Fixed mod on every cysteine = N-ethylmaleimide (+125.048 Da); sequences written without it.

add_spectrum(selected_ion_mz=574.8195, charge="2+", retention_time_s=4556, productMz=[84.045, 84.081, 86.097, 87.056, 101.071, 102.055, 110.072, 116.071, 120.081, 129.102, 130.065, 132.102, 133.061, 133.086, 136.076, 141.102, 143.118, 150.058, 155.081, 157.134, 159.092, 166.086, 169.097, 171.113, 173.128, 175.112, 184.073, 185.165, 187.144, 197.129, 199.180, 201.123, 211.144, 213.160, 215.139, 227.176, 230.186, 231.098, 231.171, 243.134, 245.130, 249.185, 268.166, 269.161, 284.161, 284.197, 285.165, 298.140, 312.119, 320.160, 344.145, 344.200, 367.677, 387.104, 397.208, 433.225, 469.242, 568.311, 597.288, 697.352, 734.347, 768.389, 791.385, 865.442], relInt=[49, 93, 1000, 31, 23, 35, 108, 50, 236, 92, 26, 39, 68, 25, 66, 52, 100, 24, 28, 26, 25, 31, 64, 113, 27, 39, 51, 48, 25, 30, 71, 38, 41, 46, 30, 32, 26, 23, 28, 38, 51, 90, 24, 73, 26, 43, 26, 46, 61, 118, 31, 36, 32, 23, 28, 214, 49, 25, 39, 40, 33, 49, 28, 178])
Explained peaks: immonium L/I 86.097; y8++ 433.225; y8 865.442; b2 171.113; immonium H 110.072; a2 143.118; y2 269.161; int. LI-CO 199.180; int. PA 169.097; int. PA-CO 141.102; y7 768.389; immonium E-H2O 84.045; y4 469.242; int. PAE 298.140; b3 284.197; int. IP 211.144; y6 697.352; y1 132.102; int. PAEVAE 597.288; immonium E 102.055; int. LI 227.176; int. PAEV 397.208; y5 568.311
Likeliest peptide: GLIPAEVAEHL [confident]
Modifications: none; Formula: C52H85N13O16; Monoisotopic mass: 1147.6237 Da; Explained intensity: 57%; Bond coverage: 8 of 10; Protein match: Fatty-acid and retinol-binding protein 2 (far-2, P34383); Location: 36-46; Precursor neutral mass: 1147.624 Da; Termini: one end was not made by the enzyme; Stretches of unproven order: G1-L2, A8-E9

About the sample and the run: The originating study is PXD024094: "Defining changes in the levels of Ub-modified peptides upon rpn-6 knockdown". Sample species: Caenorhabditis elegans. Sample details: material: whole worms; genotype: wild type; time: day 5 of adulthood; extract: diGly (K-ε-GG) peptide enrichment; treatment: vector RNAi (control). Protein cleavage by trypsin. Setup: Q Exactive HF, HCD.